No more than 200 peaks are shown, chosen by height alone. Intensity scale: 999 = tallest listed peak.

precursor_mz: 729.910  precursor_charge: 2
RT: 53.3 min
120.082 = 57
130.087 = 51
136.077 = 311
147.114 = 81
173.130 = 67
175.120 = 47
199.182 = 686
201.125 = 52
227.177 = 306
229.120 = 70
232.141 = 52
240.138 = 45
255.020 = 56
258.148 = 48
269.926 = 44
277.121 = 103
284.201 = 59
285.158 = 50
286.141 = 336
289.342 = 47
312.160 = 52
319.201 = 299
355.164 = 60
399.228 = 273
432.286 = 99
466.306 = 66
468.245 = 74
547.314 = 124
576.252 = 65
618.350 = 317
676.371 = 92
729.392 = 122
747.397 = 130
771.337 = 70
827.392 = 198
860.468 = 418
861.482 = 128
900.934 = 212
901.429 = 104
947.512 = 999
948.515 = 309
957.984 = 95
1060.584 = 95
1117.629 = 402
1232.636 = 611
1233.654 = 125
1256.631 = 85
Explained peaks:
y9	947.512
a2	199.182
y12	1232.636
y11	1117.629
int(LN(deam)G)	286.141
y6	618.350
y9 isotope	948.515
b2	227.177
y3	319.201
b4	399.228
y7	747.397
y5	547.314
y4	432.286
y1	147.114
int(LN(deam))	229.120
y2-NH3	201.125
y1-NH3	130.087
int(GLS)	258.148
int(GLS-H2O)	240.138
Matches:
- LLN(deam)GLSLEADITAK: almost certain
Molecular formula: C64H111N15O23
Monoisotopic mass: 1457.7977 Da
Bond coverage: 10 of 13
Protein match: Protein-lysine N-methyltransferase EEF2KMT (EEF2KMT, Q96G04)
Species: Homo sapiens
Order taken from the database: S6-L7, T12-A13

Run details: The biological source of the sample is Homo sapiens. Acquired with HCD fragmentation.